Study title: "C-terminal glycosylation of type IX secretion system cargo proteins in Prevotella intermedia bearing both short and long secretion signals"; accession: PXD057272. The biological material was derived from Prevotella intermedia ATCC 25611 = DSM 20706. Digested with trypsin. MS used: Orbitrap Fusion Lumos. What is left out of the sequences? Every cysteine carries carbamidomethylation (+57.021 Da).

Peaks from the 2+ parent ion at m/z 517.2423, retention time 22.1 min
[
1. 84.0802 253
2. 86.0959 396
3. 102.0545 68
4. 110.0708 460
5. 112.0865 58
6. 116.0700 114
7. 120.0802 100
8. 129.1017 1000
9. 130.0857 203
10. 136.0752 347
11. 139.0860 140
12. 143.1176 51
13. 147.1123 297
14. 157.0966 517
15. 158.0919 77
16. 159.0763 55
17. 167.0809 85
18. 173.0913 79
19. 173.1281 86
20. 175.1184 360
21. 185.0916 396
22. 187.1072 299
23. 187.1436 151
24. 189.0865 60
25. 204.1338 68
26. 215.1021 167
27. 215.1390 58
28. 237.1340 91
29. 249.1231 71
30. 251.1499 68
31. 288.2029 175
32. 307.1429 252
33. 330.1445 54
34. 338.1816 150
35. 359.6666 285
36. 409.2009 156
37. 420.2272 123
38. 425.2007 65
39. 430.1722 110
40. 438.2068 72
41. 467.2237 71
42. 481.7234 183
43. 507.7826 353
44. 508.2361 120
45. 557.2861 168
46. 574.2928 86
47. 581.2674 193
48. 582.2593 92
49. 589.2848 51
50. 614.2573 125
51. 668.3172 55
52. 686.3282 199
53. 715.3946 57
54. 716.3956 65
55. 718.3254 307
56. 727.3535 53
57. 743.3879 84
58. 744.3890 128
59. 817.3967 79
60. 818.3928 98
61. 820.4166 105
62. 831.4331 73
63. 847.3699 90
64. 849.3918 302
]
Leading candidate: [Delta:H(2)C(2)]-ASYEHLCK 45%; something else 55%
Measured neutral mass: 1032.470 Da
Peak annotations: y1 at 147.1123, y2 at 307.1429, y3 at 420.2272, y4 at 557.2861, y5 at 686.3282, y6 at 849.3918, y6 2+ at 425.2007, b2 at 185.0916, b5 at 614.2573, y1-H2O at 129.1017, y1-NH3 at 130.0857, y5-H2O at 668.3172, b2-H2O at 167.0809, b3-H2O at 330.1445, a2 at 157.0966, p-H2O 2+ at 508.2361, int(YEH) at 430.1722, K-NH3 immonium at 84.0802, L/I immonium at 86.0959, E immonium at 102.0545, H immonium at 110.0708, Y immonium at 136.0752